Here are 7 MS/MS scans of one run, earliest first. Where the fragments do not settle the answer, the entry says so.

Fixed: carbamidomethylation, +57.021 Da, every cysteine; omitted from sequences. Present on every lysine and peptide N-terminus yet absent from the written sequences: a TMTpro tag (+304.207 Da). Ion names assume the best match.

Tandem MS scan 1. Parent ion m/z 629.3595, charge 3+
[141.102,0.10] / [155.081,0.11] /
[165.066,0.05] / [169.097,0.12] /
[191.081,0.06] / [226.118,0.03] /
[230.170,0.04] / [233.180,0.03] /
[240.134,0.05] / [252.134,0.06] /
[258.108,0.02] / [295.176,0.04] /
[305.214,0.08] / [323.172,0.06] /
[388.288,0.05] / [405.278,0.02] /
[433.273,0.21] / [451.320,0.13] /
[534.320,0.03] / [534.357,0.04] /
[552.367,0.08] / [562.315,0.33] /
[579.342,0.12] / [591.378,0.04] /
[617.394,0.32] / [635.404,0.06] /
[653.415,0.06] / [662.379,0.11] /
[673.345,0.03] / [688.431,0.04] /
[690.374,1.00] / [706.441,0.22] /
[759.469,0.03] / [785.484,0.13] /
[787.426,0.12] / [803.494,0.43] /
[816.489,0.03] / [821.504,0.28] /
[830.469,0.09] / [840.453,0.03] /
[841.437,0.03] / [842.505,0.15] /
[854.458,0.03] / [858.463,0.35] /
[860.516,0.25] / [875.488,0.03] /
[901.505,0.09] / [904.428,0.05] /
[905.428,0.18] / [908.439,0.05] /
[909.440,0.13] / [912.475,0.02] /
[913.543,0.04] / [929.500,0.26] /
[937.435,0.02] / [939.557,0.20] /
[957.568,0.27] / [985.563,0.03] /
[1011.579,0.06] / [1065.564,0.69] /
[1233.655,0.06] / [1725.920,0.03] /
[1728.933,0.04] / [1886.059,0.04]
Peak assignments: no ion series assigned
Sequences that fit: no confident match
Measured neutral mass: 1885.057 Da

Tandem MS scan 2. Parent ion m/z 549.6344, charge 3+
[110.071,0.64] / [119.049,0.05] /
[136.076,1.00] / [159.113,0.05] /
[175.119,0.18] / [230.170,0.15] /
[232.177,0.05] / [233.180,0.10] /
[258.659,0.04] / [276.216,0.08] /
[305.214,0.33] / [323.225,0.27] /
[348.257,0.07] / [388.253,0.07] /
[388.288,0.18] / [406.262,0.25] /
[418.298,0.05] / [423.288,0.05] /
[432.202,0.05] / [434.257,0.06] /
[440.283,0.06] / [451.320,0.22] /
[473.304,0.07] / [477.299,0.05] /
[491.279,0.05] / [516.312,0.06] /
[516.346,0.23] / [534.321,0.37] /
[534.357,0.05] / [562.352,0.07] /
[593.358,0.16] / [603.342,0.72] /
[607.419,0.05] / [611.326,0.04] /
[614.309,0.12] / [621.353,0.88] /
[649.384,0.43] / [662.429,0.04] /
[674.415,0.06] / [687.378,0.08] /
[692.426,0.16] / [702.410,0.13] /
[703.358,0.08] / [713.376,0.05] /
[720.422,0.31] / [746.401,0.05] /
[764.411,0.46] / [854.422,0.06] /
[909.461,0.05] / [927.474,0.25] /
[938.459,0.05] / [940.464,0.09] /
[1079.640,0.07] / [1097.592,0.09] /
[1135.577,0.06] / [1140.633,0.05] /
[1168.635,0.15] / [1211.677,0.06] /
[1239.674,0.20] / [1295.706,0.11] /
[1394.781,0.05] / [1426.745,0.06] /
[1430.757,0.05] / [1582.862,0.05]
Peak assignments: 451.320 y1 +K | 534.357 y2 +T(-18.01) | 649.384 y3 +D | 764.411 y4 +D | 927.474 y5 +Y | 406.262 b1 +T | 534.321 b2 +Q | 621.353 b3 +S | 720.422 b4 +V | 516.346 y2-H2O | 746.401 y4-H2O | 909.461 y5-H2O | 516.312 b2-H2O | 603.342 b3-H2O | 702.410 b4-H2O | 593.358 a3 | 692.426 a4 | 136.076 Imm-Y | 305.214 whole tag
Sequences that fit:
* TQSVYDDT(-18.01)K | 85%
Modified residues: dehydration on T8
Molecular formula: C60[13C]14H117N13[15N]4O24
Bonds covered: 8 of 8
Measured neutral mass: 1645.881 Da
Order not fixed by the main ion series: none

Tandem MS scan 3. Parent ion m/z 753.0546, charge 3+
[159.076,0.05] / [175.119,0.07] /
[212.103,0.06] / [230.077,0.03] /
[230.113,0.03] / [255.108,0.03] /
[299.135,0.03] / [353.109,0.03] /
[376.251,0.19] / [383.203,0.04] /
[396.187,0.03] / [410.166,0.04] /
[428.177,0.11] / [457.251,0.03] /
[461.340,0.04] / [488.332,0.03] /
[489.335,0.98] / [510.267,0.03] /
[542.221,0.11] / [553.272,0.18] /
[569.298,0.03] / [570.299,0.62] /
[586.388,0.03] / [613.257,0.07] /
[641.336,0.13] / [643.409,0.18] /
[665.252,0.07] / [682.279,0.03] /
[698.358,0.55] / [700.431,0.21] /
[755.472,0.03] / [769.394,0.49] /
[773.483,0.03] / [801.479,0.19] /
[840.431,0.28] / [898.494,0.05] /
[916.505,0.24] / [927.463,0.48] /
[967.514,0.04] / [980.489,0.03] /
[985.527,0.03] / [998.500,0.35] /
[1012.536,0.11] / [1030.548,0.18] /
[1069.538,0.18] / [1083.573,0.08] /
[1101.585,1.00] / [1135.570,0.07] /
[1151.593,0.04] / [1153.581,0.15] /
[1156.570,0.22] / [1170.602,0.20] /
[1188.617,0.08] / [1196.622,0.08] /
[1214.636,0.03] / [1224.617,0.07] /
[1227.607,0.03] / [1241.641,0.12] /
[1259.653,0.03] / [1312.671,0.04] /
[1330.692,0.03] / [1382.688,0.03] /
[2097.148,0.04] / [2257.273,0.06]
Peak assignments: 175.119 y1 +R | 457.251 y4 +GPQ | 570.299 y5 +P(+15.99) | 641.336 y6 +A | 698.358 y7 +G | 769.394 y8 +A | 840.431 y9 +A | 927.463 y10 +S | 998.500 y11 +A | 1069.538 y12 +A | 1156.570 y13 +S | 1227.607 y14 +A | 376.251 b1 +A | 489.335 b2 +L | 586.388 b3 +P | 643.409 b4 +G | 700.431 b5 +G | 801.479 b6 +T | 916.505 b7 +D | 1030.548 b8 +N | 1101.585 b9 +A | 1188.617 b10 +S | 1259.653 b11 +A | 1330.692 b12 +A | 383.203 y3-NH3 | 553.272 y5-NH3 | 980.489 y11-H2O | 898.494 b7-H2O | 1012.536 b8-H2O | 1083.573 b9-H2O | 1170.602 b10-H2O | 1241.641 b11-H2O | 1312.671 b12-H2O | 461.340 a2 | 773.483 a6 | 159.076 int. GT | 212.103 int. PGG | 230.077 int. DN | 230.113 int. ASA | 299.135 int. GAP(+15.99)G | 396.187 int. P(+15.99)GPQ | 428.177 int. PGGTD | 542.221 int. PGGTDN
Sequences that fit:
* ALPGGTDNASAASAAGAP(+15.99)GPQR | 90%
Modified residues: oxidation on P18
Molecular formula: C87[13C]7H154N28[15N]2O34
Bonds covered: 19 of 21
Measured neutral mass: 2256.142 Da
Order not fixed by the main ion series: G19-Q21

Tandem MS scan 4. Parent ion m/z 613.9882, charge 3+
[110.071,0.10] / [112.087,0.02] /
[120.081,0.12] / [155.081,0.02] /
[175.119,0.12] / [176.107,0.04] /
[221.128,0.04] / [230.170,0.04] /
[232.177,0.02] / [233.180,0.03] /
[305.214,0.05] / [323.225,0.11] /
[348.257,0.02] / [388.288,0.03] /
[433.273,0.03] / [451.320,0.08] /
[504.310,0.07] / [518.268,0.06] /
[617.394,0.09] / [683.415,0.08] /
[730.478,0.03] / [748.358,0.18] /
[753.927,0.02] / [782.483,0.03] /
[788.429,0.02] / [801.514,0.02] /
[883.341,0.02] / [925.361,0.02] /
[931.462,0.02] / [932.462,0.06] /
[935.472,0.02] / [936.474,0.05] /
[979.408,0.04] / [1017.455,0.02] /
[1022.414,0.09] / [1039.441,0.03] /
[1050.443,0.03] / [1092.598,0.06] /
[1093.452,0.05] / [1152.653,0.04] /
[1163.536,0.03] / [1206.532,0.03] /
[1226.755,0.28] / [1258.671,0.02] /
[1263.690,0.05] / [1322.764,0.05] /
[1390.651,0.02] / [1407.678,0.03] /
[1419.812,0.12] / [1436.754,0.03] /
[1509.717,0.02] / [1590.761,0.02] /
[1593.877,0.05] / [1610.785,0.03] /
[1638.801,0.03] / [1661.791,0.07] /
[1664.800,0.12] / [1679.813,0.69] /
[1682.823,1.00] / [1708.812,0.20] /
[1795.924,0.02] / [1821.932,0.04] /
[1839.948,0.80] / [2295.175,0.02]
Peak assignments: 175.119 y1 +R | 518.268 y4 +SQQ | 748.358 y6 +TE | 1039.441 y9 +PGD(+21.98) | 1407.678 y13 | 433.273 b1 +Q | 504.310 b2 +A | 617.394 b3 +L | 730.478 b4 +I | 801.514 b5 +A | 1092.598 b8 +PGD(+21.98) | 925.361 y8-NH3 | 1022.414 y9-NH3 | 1093.452 y10-NH3 | 1206.532 y11-NH3 | 1390.651 y13-NH3 | 1839.948 precursor | 112.087 Imm-R-NH3 | 305.214 whole tag
Sequences that fit:
* QALIAPGDTESQQR and a sodium ion in place of a proton (+21.982 Da), position not fixed by the fragments | 90%
Measured neutral mass: 1838.943 Da

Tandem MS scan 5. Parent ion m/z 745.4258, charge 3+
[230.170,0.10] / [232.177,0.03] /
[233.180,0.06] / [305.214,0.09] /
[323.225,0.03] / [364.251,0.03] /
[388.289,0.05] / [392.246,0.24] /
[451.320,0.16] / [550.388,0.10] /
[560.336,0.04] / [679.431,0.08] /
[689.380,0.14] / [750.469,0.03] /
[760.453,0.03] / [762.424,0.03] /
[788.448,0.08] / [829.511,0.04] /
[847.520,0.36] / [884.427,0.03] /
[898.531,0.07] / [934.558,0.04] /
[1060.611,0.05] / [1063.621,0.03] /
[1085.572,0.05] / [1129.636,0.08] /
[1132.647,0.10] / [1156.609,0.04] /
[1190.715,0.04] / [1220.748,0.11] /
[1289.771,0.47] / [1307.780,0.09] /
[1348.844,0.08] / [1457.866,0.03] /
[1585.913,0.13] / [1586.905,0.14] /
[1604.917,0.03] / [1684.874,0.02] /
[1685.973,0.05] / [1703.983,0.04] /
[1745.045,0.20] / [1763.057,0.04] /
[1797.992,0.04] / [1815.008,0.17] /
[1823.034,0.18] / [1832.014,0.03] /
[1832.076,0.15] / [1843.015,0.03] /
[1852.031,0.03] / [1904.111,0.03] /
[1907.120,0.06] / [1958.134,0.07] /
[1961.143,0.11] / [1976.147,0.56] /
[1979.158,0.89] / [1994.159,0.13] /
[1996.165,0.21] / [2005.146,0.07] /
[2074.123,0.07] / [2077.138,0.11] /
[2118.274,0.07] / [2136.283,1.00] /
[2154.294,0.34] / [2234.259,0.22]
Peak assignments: 451.320 y1 +K | 550.388 y2 +V | 679.431 y3 +E | 750.469 y4 +A | 847.520 y5 +P | 1843.015 y11 | 392.246 b1 +S | 560.336 b3 +PA | 689.380 b4 +E | 788.448 b5 +V | 1220.748 b6 +K | 1684.874 b10 | 829.511 y5-H2O | 1348.844 y7-H3PO4 | 1745.045 y11-H3PO4 | 1289.771 b7-H3PO4 | 1457.866 b9-H3PO4 | 1586.905 b10-H3PO4 | 1685.973 b11-H3PO4 | 364.251 a1 | 760.453 a5 | 2234.259 precursor | 305.214 whole tag
Sequences that fit:
* SPAEVKS(+79.97)PAEVK | 99%
Modified residues: phosphorylation on S7
Molecular formula: C78[13C]21H168N17[15N]6O31P
Bonds covered: 10 of 11
Measured neutral mass: 2233.256 Da
Order not fixed by the main ion series: P2-A3

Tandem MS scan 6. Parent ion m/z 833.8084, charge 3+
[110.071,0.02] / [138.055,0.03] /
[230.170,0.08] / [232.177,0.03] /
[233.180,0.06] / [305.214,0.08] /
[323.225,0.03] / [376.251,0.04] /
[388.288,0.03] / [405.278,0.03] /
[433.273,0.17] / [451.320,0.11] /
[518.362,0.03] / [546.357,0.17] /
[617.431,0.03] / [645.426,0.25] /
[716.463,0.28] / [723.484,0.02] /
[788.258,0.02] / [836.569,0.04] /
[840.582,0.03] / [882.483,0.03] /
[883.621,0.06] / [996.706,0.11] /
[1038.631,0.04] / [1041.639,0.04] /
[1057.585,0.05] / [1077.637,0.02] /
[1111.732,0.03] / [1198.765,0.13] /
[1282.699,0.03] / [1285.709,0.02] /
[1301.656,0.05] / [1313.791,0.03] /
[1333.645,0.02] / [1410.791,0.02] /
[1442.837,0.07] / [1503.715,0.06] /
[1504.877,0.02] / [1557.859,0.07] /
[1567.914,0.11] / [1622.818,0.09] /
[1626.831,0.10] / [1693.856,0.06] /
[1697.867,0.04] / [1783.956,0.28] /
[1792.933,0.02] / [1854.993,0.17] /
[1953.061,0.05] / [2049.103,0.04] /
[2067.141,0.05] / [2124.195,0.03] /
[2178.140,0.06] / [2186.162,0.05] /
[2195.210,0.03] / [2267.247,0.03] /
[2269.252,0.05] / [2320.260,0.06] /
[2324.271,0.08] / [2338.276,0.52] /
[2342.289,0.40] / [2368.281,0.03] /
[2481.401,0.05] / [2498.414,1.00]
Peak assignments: 451.320 y1 +K | 883.621 y2 +K | 996.706 y3 +I | 1111.732 y4 +D | 1198.765 y5 +S | 1313.791 y6 +D | 1442.837 y7 +E | 1557.859 y8 +D | 1783.956 y10 +PE | 1854.993 y11 +A | 2067.141 y13 +LV | 433.273 b1 +Q | 546.357 b2 +L | 645.426 b3 +V | 716.463 b4 +A | 1057.585 b7 +PED | 1301.656 b9 +ED | 1503.715 b11 +SD | 2049.103 b13 +IK | 405.278 a1 | 518.362 a2 | 617.431 a3 | 305.214 whole tag
Sequences that fit:
* QLVAPEDEDSDIKK | 99%
Modified residues: only the fixed ones
Molecular formula: C91[13C]21H186N20[15N]6O36
Bonds covered: 12 of 13
Measured neutral mass: 2498.403 Da
Cleavage: one end was not made by the enzyme
Order not fixed by the main ion series: P5-E6

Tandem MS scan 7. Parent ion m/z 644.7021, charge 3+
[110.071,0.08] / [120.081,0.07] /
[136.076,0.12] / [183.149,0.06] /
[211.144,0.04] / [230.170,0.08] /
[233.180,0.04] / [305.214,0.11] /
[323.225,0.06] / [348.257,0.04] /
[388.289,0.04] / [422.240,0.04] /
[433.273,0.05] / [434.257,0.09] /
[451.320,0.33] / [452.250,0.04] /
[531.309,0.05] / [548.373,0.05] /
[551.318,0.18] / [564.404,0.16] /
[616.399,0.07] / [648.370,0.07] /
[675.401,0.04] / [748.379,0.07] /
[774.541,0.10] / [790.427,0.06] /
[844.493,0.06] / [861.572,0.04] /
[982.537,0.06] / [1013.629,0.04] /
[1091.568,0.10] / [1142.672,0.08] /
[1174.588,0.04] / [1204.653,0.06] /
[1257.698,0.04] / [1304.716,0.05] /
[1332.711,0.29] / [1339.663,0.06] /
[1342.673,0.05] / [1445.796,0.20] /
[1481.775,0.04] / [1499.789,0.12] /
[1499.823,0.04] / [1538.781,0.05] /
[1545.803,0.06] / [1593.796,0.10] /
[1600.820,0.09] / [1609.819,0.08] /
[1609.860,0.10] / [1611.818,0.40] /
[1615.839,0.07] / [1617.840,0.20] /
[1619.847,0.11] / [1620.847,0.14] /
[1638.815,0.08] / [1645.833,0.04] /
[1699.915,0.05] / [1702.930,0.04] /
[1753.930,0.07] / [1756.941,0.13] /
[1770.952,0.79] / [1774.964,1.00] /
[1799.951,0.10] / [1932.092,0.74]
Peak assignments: no ion series assigned
Sequences that fit: not identified
Measured neutral mass: 1931.084 Da

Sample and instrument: Sample species: Rattus norvegicus. Digestion enzyme: trypsin. Mass spectrometer used: Q Exactive HF.